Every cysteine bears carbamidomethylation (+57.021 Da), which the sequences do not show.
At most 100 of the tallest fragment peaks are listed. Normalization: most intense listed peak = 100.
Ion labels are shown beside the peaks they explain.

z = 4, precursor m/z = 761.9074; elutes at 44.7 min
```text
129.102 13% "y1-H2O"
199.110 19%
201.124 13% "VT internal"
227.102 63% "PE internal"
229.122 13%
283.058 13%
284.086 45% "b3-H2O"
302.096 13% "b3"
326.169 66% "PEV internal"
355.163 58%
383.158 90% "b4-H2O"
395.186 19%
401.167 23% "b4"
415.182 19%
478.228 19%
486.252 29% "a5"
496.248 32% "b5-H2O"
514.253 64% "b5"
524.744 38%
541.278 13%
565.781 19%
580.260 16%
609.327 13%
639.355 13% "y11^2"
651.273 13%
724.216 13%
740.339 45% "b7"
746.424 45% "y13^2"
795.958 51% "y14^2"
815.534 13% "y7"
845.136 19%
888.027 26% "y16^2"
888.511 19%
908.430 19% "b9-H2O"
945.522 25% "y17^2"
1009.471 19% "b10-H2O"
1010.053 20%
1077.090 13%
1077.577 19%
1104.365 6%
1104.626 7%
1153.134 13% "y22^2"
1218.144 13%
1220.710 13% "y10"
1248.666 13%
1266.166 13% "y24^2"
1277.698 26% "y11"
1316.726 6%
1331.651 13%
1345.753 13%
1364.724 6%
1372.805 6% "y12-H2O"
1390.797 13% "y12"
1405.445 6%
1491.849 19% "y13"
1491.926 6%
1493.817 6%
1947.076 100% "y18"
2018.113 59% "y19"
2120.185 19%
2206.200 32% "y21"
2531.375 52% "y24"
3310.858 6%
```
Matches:
1. EGDVIPEVSTAGDIAVTLGEFEKLLEGKK (prob. 99%)
Monoisotopic mass: 3043.5965 Da; Precursor mass error: +1.3 ppm; Matched intensity: 68%; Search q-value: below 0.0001; Observed mass: 3043.600 Da; Order taken from the database: E1-D3, P6-E7, S9-T10, I14-A15, E20-E22, K23-K29

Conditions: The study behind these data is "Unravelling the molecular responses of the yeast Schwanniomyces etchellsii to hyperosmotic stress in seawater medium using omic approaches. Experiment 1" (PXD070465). Schwanniomyces etchellsii was grown in freshwater-based (YPD) or seawater-based (SW-YPD) medium and sampled at different growth stages. Proteomes were compared to find molecular features behind its halotolerance. The sample: organism: Schwanniomyces etchellsii; strain: CECT 11406; material: yeast cells. enzyme=trypsin. Tandem mass spectra were obtained on TripleTOF 6600+.